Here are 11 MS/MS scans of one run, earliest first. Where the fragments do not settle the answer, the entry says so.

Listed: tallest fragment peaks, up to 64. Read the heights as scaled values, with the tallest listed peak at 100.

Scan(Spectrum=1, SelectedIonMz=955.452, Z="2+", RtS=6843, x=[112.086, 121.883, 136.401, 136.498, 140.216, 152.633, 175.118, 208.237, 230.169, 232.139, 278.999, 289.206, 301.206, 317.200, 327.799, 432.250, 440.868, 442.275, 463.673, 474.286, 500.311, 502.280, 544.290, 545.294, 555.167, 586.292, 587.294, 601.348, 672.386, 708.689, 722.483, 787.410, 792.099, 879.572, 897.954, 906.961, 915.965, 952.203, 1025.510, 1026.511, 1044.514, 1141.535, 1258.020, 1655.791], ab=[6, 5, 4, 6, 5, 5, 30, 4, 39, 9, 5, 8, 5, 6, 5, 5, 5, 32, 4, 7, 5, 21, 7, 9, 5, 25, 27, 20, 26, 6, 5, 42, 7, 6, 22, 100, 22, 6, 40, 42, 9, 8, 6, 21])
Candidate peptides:
- [+229.1629]-SGGAVAN[+0.9840]GGGGGGT[+79.9663]ASPLGR | 90%
Peak identities: imm(R-NH3) at 112.086, y1 at 175.118, cleaved tag at 230.169, y2 at 232.139, a1 at 289.206, b1 at 317.200, y4 at 442.275, a4 at 474.286, b4 at 502.280, b5 at 601.348, b6 at 672.386, b7 at 787.410, y13-H3PO4 at 1025.510, y13-H3PO4 13C at 1026.511

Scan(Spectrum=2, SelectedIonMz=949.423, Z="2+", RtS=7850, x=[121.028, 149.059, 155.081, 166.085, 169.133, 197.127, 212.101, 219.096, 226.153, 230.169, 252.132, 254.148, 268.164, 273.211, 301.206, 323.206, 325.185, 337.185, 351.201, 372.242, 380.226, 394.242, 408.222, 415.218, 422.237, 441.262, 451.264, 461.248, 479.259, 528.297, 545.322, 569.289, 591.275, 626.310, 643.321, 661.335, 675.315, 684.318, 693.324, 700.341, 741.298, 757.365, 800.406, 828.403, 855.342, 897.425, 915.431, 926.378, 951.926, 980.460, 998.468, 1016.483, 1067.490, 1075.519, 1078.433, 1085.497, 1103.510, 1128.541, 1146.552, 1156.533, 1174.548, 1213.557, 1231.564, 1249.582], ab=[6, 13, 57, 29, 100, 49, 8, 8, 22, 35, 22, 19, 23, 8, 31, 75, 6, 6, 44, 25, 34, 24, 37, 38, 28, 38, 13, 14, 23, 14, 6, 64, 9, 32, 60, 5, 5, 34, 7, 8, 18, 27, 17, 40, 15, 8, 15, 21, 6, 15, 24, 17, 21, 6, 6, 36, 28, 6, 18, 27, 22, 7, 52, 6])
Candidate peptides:
- [+229.1629]-AAS[+79.9663]SDGGASTSAGPGPVAE | 90%
- [+229.1629]-AASS[+79.9663]DGGASTSAGPGPVAE | 10%
Positional isomers that this scan does not fully resolve.
Peak identities, assuming the first: internal GPG at 212.101, y2 at 219.096, cleaved tag at 230.169, internal PGP at 252.132, internal GPV at 254.148, internal PVA at 268.164, a1 at 273.211, b1 at 301.206, internal GPVA at 325.185, internal PGPV at 351.201, b2 at 372.242, y4 at 415.218, internal PGPVA at 422.237, b3-H3PO4 at 441.262, b4-H3PO4 at 528.297, y6 at 569.289, y7 at 626.310, b5-H3PO4 at 643.321, b6-H3PO4 at 700.341, b5 at 741.298, b7-H3PO4 at 757.365, b8-H3PO4 at 828.403, b7 at 855.342, b9-H3PO4 at 915.431, b8 at 926.378, b10-H3PO4 at 1016.483, b11-H3PO4 at 1103.510, b12-H3PO4 at 1174.548, b13-H3PO4 at 1231.564

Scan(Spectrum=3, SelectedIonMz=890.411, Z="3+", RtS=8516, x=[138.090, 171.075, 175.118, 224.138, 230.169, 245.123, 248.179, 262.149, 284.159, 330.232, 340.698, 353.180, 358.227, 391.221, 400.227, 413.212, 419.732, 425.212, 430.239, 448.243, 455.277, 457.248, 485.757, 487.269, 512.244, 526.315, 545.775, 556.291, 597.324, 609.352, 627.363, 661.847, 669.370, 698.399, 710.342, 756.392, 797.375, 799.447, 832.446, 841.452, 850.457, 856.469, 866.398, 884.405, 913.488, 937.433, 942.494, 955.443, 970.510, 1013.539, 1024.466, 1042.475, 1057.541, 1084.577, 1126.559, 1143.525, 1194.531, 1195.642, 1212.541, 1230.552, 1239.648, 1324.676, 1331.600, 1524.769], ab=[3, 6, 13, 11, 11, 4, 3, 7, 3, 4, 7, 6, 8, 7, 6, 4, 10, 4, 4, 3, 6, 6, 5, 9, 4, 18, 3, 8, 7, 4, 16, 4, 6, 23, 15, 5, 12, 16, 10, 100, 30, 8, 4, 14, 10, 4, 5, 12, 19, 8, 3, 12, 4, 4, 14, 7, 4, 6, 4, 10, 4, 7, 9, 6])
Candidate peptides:
- [+229.1629]-GPAATATGGGSS[+79.9663]ITSTSASSPTSYSR selected as M+1 | 85%
Peak identities: y1 at 175.118, cleaved tag at 230.169, y2-NH3 at 245.123, y2 at 262.149, y3 at 425.212, b3 at 455.277, y4 at 512.244, b4 at 526.315, b5-H2O at 609.352, b5 at 627.363, b6 at 698.399, y6 at 710.342, y7 at 797.375, b7 at 799.447, b8 at 856.469, y8-H2O at 866.398, y8 at 884.405, b9 at 913.488, y9-H2O at 937.433, y9 at 955.443, b10 at 970.510, y10-H2O at 1024.466, y10 at 1042.475, b11 at 1057.541, b12-H3PO4 at 1126.559, y11 at 1143.525, y12-H2O at 1212.541, y12 at 1230.552, b13-H3PO4 at 1239.648, y13 at 1331.600

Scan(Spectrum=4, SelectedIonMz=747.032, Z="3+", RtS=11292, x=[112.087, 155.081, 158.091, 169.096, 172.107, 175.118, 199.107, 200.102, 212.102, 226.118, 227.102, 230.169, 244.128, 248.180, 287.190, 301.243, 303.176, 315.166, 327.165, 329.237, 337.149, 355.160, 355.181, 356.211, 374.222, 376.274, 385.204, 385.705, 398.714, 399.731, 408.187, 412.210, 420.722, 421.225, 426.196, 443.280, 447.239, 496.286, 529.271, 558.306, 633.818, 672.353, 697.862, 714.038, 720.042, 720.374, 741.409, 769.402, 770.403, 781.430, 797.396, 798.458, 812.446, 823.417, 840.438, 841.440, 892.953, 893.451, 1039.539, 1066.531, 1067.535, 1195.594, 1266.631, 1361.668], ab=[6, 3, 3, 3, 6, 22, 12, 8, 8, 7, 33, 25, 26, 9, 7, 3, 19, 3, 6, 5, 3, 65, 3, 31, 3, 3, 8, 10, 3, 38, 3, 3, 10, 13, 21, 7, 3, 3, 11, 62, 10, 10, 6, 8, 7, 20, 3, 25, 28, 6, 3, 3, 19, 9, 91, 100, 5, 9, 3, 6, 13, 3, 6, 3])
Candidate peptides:
- [+229.1629]-GS[+79.9663]PQTDMSLVDLRPEQR selected as M+1 | 60%
- [+229.1629]-GSPQT[+79.9663]DMSLVDLRPEQR selected as M+1 | 25%
Positional isomers that this scan does not fully resolve.
Peak identities, assuming the first: imm(R-NH3) at 112.087, y1-NH3 at 158.091, y1 at 175.118, cleaved tag at 230.169, b1 at 287.190, y2 at 303.176, internal PQT at 327.165, internal PEQ-H2O at 337.149, internal PEQ at 355.160, b2-H3PO4 at 356.211, y6^2 at 399.731, a2 at 426.196, internal LRPE at 496.286, y4 at 529.271, y11^2 at 672.353, parent-H3PO4^3 at 714.038, y6-NH3 at 781.430, b6-H3PO4 at 797.396, y6 at 798.458, y15^2 at 892.953, y15^2 13C at 893.451

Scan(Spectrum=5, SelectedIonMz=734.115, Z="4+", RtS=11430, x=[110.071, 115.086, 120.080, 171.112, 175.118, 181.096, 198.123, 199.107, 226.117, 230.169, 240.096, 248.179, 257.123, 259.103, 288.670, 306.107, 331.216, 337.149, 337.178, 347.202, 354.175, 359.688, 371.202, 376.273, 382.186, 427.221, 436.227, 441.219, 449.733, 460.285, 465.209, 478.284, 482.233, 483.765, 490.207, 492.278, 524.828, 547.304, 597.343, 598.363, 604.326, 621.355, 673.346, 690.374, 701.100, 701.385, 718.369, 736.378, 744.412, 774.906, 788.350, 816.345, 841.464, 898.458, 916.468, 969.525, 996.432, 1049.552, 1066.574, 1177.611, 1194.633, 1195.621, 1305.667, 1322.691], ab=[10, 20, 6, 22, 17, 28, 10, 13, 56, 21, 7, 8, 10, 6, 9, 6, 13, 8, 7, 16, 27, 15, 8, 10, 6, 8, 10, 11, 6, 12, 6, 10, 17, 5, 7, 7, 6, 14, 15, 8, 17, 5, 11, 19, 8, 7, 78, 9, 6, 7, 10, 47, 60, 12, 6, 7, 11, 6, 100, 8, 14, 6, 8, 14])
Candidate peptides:
- [+229.1629]-TFS[+79.9663]GNPTISGNPQQQPQPFHITAR selected as M+1 | 98%
Peak identities: imm(H) at 110.071, imm(F) at 120.080, internal PT-CO at 171.112, y1 at 175.118, internal PT-H2O at 181.096, internal PQ-CO at 198.123, internal PT at 199.107, internal PQ at 226.117, cleaved tag at 230.169, internal QQ at 257.123, internal SGN at 259.103, b1 at 331.216, y3 at 347.202, internal PQQ at 354.175, internal PFH at 382.186, y4 at 460.285, b2 at 478.284, internal PQQQ at 482.233, b3-H3PO4 at 547.304, y5 at 597.343, b4-H3PO4 at 604.326, b5-H3PO4 at 718.369, y6 at 744.412, a5 at 788.350, b5 at 816.345, y7 at 841.464, b7-H3PO4 at 916.468, y8 at 969.525, b7-H2O at 996.432, y9-NH3 at 1049.552, y9 at 1066.574, y10-NH3 at 1177.611, y10 at 1194.633, y11-NH3 at 1305.667, y11 at 1322.691

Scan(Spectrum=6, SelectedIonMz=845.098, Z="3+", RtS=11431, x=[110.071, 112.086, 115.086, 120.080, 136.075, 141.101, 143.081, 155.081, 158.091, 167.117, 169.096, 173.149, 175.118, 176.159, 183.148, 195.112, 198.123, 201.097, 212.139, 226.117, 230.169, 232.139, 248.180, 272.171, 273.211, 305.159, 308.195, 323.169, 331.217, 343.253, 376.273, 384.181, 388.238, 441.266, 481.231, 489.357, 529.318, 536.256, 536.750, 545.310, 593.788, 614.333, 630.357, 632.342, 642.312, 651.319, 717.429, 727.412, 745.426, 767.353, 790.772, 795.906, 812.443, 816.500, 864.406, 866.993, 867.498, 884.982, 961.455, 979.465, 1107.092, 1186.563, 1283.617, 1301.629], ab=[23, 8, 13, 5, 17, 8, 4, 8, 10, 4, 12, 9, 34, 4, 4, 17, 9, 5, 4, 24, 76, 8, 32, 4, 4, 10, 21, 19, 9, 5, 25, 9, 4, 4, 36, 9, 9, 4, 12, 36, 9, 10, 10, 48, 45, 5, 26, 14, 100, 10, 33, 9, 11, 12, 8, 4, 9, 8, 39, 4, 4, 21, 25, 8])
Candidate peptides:
- [+229.1629]-TVDSLVPPLPPQPPSHQNS[+79.9663]GR selected as M+1 | 40%
- [+229.1629]-TVDSLVPPLPPQPPS[+79.9663]HQNSGR selected as M+1 | 40%
Positional isomers that this scan does not fully resolve.
Peak identities, assuming the first: imm(H) at 110.071, imm(R-NH3) at 112.086, y1-NH3 at 158.091, internal PP-CO at 167.117, y1 at 175.118, internal PP at 195.112, internal PQ-CO at 198.123, internal PQ at 226.117, cleaved tag at 230.169, y2 at 232.139, internal PPL at 308.195, internal PPQ at 323.169, b1 at 331.217, y7-H3PO4^2 at 384.181, y9-H3PO4^2 at 481.231, b3 at 545.310, y11-H3PO4^2 at 593.788, b4-H2O at 614.333, internal PPLPPQ at 630.357, b4 at 632.342, y12-H3PO4^2 at 642.312, a5 at 717.429, b5-H2O at 727.412, b5 at 745.426, y7-H3PO4 at 767.353, y15-H3PO4^2 at 795.906, y8-H3PO4 at 864.406, y9-H3PO4 at 961.455, y11-H3PO4 at 1186.563, y12-H3PO4 at 1283.617

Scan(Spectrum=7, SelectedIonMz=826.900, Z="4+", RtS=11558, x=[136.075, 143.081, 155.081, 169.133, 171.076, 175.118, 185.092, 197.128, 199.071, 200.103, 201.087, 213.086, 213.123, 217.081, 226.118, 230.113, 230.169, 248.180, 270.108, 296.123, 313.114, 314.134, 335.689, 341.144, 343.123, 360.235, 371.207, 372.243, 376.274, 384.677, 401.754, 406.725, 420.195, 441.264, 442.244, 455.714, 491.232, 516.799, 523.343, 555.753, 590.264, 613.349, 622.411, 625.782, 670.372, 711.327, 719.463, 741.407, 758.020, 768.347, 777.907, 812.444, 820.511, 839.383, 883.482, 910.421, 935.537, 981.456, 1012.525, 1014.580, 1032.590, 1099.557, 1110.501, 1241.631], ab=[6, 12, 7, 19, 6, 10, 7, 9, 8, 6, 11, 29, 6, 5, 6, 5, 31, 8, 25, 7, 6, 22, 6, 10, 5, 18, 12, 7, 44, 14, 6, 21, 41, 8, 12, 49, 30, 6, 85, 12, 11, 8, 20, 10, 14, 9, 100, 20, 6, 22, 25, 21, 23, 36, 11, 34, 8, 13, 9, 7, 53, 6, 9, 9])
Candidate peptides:
- [+229.1629]-AAS[+79.9663]TAGAAAESAAATESGGANGSTPDTPVFK[+229.1629] selected as M+1 | 60%
- [+229.1629]-AAS[+79.9663]TAGAAAESAAATESGGAN[+0.9840]GSTPDTPVFK[+229.1629] | 25%
- [+229.1629]-AAST[+79.9663]AGAAAESAAATESGGANGSTPDTPVFK[+229.1629] selected as M+1 | 10%
Peak identities, assuming the first: internal AA at 143.081, internal PV-CO at 169.133, internal PD-CO at 185.092, internal PV at 197.128, internal ES-H2O at 199.071, internal AGA at 200.103, internal AE at 201.087, internal PD at 213.086, internal ES at 217.081, internal TAG at 230.113, cleaved tag at 230.169, internal TPD-H2O at 296.123, internal TPD at 314.134, y4^2 at 360.235, b2 at 372.243, y1 at 376.274, y5-H2O^2 at 401.754, b3-H3PO4 at 441.264, y7^2 at 516.799, y2 at 523.343, b5-H3PO4 at 613.349, y3 at 622.411, b6-H3PO4 at 670.372, b5 at 711.327, y4 at 719.463, b7-H3PO4 at 741.407, b6 at 768.347, b8-H3PO4 at 812.444, y5 at 820.511, b7 at 839.383, b9-H3PO4 at 883.482, b8 at 910.421, y6 at 935.537, b9 at 981.456, b10-H3PO4 at 1012.525, y7-H2O at 1014.580, y7 at 1032.590, b11-H3PO4 at 1099.557, b10 at 1110.501, b13-H3PO4 at 1241.631

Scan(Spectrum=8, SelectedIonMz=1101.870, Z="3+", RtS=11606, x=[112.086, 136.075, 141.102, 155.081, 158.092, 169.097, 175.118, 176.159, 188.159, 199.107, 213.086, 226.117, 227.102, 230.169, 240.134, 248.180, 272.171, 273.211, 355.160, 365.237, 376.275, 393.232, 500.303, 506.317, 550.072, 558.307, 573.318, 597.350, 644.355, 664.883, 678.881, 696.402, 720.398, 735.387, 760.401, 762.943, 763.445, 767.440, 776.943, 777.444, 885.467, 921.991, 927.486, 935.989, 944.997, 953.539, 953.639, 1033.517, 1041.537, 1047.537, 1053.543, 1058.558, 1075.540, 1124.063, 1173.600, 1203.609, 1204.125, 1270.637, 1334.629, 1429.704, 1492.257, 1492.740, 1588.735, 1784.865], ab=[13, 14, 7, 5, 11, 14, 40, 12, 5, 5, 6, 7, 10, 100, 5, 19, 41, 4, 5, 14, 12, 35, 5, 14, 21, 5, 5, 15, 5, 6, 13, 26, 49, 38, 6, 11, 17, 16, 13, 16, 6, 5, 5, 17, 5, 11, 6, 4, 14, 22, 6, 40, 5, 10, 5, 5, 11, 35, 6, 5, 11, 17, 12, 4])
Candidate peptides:
- [+229.1629]-YIGGDK[+229.1629]TYT[+79.9663]IC[+57.0215]GTPDYQAPEVIM[+15.9949]R selected as M+1 | 98%
Peak identities: imm(R-NH3) at 112.086, imm(Y) at 136.075, y1-NH3 at 158.092, y1 at 175.118, cleaved tag at 230.169, a1 at 365.237, b1 at 393.232, b2 at 506.317, b7^2 at 597.350, b8^2 at 678.881, y6-CH4SO at 696.402, b9-H3PO4^2 at 720.398, b5 at 735.387, y6 at 760.401, y7-CH4SO at 767.440, b10-H3PO4^2 at 776.943, b10-H3PO4^2 13C at 777.444, b12-H3PO4^2 at 885.467, b13-H3PO4^2 at 935.989, y9-CH4SO at 1058.558, y11-CH4SO at 1270.637, y11 at 1334.629, y14-CH4SO at 1588.735

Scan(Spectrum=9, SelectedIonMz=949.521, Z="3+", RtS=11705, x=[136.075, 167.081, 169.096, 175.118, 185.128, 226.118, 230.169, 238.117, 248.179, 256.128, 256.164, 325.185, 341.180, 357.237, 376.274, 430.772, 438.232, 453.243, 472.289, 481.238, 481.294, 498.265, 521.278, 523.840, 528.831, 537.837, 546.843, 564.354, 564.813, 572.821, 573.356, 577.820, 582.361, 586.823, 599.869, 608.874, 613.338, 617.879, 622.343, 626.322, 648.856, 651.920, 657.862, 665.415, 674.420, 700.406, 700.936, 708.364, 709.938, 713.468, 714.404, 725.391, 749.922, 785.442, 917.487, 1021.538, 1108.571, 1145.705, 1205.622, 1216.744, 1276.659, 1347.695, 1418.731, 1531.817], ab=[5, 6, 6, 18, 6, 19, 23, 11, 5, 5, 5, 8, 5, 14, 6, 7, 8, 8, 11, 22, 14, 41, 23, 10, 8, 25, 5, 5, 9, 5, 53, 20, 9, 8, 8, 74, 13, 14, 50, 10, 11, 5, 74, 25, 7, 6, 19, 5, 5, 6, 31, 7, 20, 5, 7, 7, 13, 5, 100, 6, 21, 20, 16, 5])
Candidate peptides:
- [+229.1629]-K[+229.1629]GS[+79.9663]FTLAALAAAPSAPQVQPPER selected as M+1 | 99%
Peak identities: internal AP at 169.096, y1 at 175.118, internal LA at 185.128, internal PQ at 226.118, cleaved tag at 230.169, internal APS-H2O at 238.117, internal APS at 256.128, internal LAA at 256.164, internal PQV at 325.185, b3-H3PO4^2 at 357.237, b4-H3PO4^2 at 430.772, internal PQVQ at 453.243, y4-NH3 at 481.238, b5-H3PO4^2 at 481.294, y4 at 498.265, b5-H2O^2 at 521.278, b6-H3PO4^2 at 537.837, b7-H3PO4^2 at 573.356, b6-H2O^2 at 577.820, b6^2 at 586.823, b8-H3PO4^2 at 608.874, b7-H2O^2 at 613.338, b7^2 at 622.343, y5 at 626.322, b8-H2O^2 at 648.856, b8^2 at 657.862, b9-H3PO4^2 at 665.415, b10-H3PO4^2 at 700.936, y6-NH3 at 708.364, b3-H3PO4 at 713.468, b9^2 at 714.404, y6 at 725.391, b10^2 at 749.922, b11^2 at 785.442, y9 at 1021.538, y10 at 1108.571, b7-H3PO4 at 1145.705, y11 at 1205.622, b8-H3PO4 at 1216.744, y12 at 1276.659, y13 at 1347.695, y14 at 1418.731, y15 at 1531.817

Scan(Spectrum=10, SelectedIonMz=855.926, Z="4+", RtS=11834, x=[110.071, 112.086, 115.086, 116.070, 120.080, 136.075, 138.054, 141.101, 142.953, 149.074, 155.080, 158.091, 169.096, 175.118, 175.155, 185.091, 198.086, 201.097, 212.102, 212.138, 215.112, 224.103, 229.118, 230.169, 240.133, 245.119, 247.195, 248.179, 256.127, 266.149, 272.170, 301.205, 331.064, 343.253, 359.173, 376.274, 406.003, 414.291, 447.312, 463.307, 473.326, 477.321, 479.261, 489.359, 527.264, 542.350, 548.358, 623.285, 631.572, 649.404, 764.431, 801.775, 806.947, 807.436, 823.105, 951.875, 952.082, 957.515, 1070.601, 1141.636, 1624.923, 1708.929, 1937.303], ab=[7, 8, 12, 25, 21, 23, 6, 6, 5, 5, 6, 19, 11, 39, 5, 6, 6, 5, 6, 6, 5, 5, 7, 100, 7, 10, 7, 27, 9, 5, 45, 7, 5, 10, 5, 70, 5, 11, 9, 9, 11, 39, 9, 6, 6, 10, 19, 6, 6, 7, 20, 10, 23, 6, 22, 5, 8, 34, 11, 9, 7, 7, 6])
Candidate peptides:
- [+229.1629]-IAQATDGALAS[+79.9663]GAMGTGVLPASMM[+15.9949]QDTATK[+229.1629] selected as M+1 | 30%
- [+229.1629]-IAQATDGALAS[+79.9663]GAMGTGVLPASM[+15.9949]MQDTATK[+229.1629] selected as M+1 | 25%
- [+229.1629]-IAQATDGALAS[+79.9663]GAM[+15.9949]GTGVLPASMMQDTATK[+229.1629] selected as M+1 | 15%
- [+229.1629]-IAQATDGALASGAM[+15.9949]GTGVLPAS[+79.9663]MMQDTATK[+229.1629] selected as M+1 | 10%
Positional isomers that this scan does not fully resolve.
Peak identities, assuming the first: cleaved tag at 230.169, internal PAS at 256.127, b1 at 343.253, y1 at 376.274, b2 at 414.291, y2 at 477.321, b3 at 542.350, y3 at 548.358, y4 at 649.404, y5 at 764.431, b8 at 957.515, b9 at 1070.601, b10 at 1141.636

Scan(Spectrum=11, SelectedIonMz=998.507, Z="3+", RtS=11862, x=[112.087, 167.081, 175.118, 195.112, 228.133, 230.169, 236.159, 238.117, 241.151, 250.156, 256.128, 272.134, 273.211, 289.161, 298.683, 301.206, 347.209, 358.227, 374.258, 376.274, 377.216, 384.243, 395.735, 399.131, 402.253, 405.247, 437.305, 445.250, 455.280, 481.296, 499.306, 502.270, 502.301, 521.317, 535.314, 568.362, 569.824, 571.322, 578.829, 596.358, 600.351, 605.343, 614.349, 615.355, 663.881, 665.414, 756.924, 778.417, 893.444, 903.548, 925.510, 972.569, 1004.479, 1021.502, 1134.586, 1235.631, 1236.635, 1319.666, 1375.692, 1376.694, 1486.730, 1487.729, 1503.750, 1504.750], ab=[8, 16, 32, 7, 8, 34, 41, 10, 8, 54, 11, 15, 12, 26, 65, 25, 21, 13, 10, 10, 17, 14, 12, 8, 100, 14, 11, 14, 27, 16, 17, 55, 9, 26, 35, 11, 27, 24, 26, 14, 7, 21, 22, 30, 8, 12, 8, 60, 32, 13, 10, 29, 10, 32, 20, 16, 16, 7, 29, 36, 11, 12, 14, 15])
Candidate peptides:
- [+229.1629]-ATPPPPLS[+79.9663]PSAVQGM[+15.9949]TLQDYLGGVNR selected as M+2 | 95%
Peak identities: imm(R-NH3) at 112.087, y1 at 175.118, internal PP at 195.112, internal VQ at 228.133, cleaved tag at 230.169, internal PSA-H2O at 238.117, internal PSA at 256.128, y2-NH3 at 272.134, a1 at 273.211, y2 at 289.161, b1 at 301.206, a2 at 374.258, b2-H2O at 384.243, b2 at 402.253, internal PPPL at 405.247, y4 at 445.250, b3-H2O at 481.296, b3 at 499.306, y5 at 502.270, internal PPPPL at 502.301, a4 at 568.362, b4 at 596.358, y6 at 615.355, y7 at 778.417, y8 at 893.444, b7 at 903.548, b8-H3PO4 at 972.569, y9-NH3 at 1004.479, y9 at 1021.502, y10 at 1134.586, y11 at 1235.631, y11 13C at 1236.635, y13-CH4SO at 1375.692, y13-CH4SO 13C at 1376.694, y14-CH4SO at 1503.750, y14-CH4SO 13C at 1504.750

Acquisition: The specimen is from Chlamydomonas reinhardtii. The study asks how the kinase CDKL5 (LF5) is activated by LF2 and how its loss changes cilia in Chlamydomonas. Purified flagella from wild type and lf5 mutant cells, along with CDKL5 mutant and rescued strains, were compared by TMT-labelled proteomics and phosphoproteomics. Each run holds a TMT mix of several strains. Recorded for this sample: method: TMT 6-plex, Q Exactive Plus. The proteins had been digested by trypsin. The fragments were produced by HCD.